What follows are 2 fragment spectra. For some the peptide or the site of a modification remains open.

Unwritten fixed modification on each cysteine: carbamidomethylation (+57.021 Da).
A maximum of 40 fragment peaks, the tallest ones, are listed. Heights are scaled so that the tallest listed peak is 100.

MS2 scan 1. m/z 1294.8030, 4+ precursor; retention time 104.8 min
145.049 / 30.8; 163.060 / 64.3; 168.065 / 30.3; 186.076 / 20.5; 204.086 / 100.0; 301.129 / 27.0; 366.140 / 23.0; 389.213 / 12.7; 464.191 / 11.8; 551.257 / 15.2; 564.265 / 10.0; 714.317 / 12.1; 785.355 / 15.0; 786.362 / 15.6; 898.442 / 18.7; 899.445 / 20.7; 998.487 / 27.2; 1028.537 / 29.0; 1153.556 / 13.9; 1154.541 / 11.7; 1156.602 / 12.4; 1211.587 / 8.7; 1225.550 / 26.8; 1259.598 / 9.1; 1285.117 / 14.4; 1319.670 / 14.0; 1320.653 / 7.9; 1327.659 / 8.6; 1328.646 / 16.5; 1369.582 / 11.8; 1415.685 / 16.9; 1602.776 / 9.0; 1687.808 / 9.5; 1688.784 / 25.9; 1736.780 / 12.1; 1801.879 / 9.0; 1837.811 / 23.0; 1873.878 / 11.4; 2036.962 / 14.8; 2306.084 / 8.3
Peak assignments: none made
Putative IDs: none found

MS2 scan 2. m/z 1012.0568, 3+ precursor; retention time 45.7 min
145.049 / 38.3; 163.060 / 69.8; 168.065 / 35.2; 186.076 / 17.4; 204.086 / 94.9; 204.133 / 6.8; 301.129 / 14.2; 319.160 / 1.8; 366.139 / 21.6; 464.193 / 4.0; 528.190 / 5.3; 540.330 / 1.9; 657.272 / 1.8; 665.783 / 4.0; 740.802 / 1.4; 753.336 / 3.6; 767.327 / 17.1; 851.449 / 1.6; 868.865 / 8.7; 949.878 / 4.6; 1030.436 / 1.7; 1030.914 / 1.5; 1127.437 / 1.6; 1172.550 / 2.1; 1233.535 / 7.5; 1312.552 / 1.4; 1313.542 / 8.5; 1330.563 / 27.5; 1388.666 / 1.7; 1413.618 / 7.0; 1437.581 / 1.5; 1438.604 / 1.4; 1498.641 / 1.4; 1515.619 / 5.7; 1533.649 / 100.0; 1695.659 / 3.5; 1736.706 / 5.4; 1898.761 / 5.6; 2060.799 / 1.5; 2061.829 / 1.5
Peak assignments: 204.133 = y2 +GK, 319.160 = y3 +D, 753.336 = y7, 1030.436 = y9 +YN, 301.129 = b2 +YH, 464.193 = b3 +Y, 1127.437 = b9, 168.065 = HexNAc-2H2O oxonium, 186.076 = HexNAc-H2O oxonium, 204.086 = HexNAc oxonium, 366.139 = HexHexNAc oxonium, 528.190 = Hex2HexNAc oxonium, 665.783 = Y0^2+, 767.327 = Y1^2+, 868.865 = Y2^2+, 949.878 = Y3^2+, 1030.914 = Y4^2+, 1330.563 = Y0, 1533.649 = Y1, 1736.706 = Y2, 1898.761 = Y3, 2060.799 = Y4
Putative IDs: {"YHYN(+1702.58)GTFEDGK isolated at M+1": "90%"}

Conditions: This sample is of Homo sapiens origin. The study asks how loss of the E3 ubiquitin ligase TRAF7, mutated in meningioma, rewires the proteome of primary meningeal cells. These shotgun proteome runs likely compare TRAF7 knockdown (shTRAF7) with GFP control knockdown (shGFP), in triplicate. Sample conditions: material: primary meningeal cells; extract: tryptic digest, total proteome. The proteins underwent trypsin digestion. Source instrument: Q Exactive HF.